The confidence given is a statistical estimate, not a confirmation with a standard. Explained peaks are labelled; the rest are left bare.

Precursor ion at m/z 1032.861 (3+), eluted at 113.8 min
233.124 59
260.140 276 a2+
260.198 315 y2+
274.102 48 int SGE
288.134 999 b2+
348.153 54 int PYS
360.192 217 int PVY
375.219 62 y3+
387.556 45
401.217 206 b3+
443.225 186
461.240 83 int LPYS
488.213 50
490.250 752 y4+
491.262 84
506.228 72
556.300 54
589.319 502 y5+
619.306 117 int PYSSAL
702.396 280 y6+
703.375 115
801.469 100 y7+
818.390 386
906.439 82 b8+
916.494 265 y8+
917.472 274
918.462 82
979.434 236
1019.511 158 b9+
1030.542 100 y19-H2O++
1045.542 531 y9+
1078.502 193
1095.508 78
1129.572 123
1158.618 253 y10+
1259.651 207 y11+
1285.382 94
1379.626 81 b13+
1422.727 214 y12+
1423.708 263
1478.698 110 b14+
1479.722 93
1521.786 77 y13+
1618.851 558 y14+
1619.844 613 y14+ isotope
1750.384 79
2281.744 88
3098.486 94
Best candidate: TWLPYSSALSSGEVPVYTLEDVLVN[+0.9840]DIK
Match confidence: secure
Mods: deamidation on N25
Cleavages seen: 18 of 27
Source protein: 5-hydroxyisourate hydrolase (SMACR_04493, A0A8S9A055)
Position in protein: 59-86
Observed mass: 3095.561 Da
Stretches of unproven order: T1-W2, P4-A8, S10-E13, I27-K28

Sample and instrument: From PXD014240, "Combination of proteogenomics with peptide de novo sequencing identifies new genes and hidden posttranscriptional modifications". The origin of the sample is Sordaria macrospora. Mycelium ground in liquid nitrogen, buffer extraction, ethanol precipitation, trypsin or GluC digestion; fractionated peptides on Ultimate 3000 nanoLC with Q Exactive HF, or unfractionated on Orbitrap Fusion Lumos for label-free quantification and PRM; PEAKS searches. Sample details: strain: R19027 (wild type); genotype: wild type; genome: PRJNA391581; material: mycelium; time: 7 days; medium: BMM liquid medium; method: trypsin digestion, pH 8. The proteins had been digested by trypsin.